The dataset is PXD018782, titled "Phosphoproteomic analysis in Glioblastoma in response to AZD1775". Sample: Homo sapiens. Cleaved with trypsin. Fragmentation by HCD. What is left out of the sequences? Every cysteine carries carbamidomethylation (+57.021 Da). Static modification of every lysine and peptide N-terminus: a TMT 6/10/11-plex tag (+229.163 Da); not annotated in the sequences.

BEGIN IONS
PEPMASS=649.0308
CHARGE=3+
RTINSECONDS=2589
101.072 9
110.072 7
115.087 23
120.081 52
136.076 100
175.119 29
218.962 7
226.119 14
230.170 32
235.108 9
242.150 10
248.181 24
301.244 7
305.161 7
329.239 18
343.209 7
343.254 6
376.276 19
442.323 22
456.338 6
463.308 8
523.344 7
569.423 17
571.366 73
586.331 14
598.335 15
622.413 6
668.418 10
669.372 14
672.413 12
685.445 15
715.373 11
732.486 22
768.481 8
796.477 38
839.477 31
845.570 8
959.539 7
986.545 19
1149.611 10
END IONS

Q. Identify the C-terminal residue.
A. R, arginine.

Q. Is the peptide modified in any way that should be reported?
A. No reportable modification.

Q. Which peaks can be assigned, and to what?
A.
Imm-Q: 101.072
Imm-F: 120.081
Imm-Y: 136.076
y1: 175.119
PQ internal: 226.119
cleaved tag: 230.170
AY internal: 235.108
GLA internal: 242.150
a1: 301.244
y2-NH3: 305.161
b1: 329.239
b2: 442.323
b3: 571.366
y4: 598.335
b4: 668.418
y5: 669.372
a5: 768.481
b5: 796.477
y7: 839.477
b6: 959.539
y8: 986.545
y9: 1149.611

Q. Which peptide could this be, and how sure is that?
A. VIEPQYFGLAYLFR, 99%